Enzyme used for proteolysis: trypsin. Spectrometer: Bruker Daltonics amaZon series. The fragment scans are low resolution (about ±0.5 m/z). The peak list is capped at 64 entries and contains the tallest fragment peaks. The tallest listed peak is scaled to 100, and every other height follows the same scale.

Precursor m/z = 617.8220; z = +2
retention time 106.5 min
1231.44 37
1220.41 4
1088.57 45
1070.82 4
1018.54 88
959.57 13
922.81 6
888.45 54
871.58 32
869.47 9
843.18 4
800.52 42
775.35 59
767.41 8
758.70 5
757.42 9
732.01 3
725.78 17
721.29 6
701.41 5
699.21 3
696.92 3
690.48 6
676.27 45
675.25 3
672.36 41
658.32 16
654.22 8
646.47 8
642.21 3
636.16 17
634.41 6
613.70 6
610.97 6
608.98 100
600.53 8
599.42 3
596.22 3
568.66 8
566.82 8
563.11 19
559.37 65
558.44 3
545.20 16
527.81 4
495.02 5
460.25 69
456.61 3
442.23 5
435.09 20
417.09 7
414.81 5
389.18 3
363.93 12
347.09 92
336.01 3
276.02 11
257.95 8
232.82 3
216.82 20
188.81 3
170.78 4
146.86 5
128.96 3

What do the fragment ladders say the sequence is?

With m/z 617.8220 and charge 2+, the precursor has a neutral mass of 1233.629 Da.

y ladder, read from the C-terminal end, beginning with water plus a proton (19.018):
y1 146.86: +127.84 = K/Q
y2 276.02: +129.16 = E
y3 347.09: +71.07 = A
y4 460.25: +113.16 = L/I
y5 559.37: +99.12 = V
y6 672.36: +112.99 = L/I
y7 800.52: +128.16 = K/Q
y8 871.58: +71.06 = A
y9 1018.54: +146.96 = F
The last y ion falls 216.10 short of MH+, which corresponds to tentatively C + L/I, or D + T, or E + S, order unknown

b series, reading in from the N-terminus, initial value a proton (1.007):
b2 216.82: +215.81 = tentatively C + L/I, or D + T, or E + S, order unknown
b3 363.93: +147.11 = F
b4 435.09: +71.16 = A
b5 563.11: +128.02 = K/Q
b6 676.27: +113.16 = L/I
b7 775.35: +99.08 = V
b8 888.45: +113.10 = L/I
b9 959.57: +71.12 = A
b10 1088.57: +129.00 = E
The gap from the last b ion to the whole peptide (MH+, less water) is 128.06, which corresponds to K/Q

These steps get as far as [gap 215.81]FA(K/Q)LVLAE(K/Q), leaving the gaps open. Each L may be isoleucine.

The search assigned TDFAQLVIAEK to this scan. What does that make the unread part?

215.81 = TD (calculated 216.075)
The whole peptide comes to 1233.661 Da, against 1233.629 measured.

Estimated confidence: 0.99
Peaks accounted for: precursor-H2O++ = 608.98, y3 = 347.09, y9 = 1018.54, y4 = 460.25, y5 = 559.37, b7 = 775.35, b8 = 888.45, b6 = 676.27, b10 = 1088.57, y7 = 800.52, y6 = 672.36, y8 = 871.58, b4 = 435.09, b2 = 216.82, b5 = 563.11, b6-H2O = 658.32, b5-H2O = 545.20, b9 = 959.57, b3 = 363.93, y2 = 276.02, b7-H2O = 757.42, y6-H2O = 654.22, y2-H2O = 257.95, b4-H2O = 417.09, y1 = 146.86, y4-H2O = 442.23, y1-H2O = 128.96, a3 = 336.01